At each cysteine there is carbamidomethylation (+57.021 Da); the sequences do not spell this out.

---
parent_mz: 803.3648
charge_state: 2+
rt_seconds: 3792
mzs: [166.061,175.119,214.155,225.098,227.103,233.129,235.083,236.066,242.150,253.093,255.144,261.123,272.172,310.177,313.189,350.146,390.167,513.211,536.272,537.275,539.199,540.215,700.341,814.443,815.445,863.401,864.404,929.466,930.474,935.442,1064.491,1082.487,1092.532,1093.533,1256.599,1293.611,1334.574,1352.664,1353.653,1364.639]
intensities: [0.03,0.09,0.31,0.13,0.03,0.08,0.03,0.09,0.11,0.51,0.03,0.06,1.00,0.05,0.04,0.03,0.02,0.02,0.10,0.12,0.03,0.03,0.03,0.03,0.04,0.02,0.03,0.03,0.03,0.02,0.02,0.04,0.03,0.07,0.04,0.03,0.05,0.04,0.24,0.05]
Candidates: no confident match
Observed mass: 1604.715 Da

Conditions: The sample comes from Bombyx mori. Protein digestion was performed with trypsin. MS/MS on Orbitrap Exploris 480, fragmentation by HCD.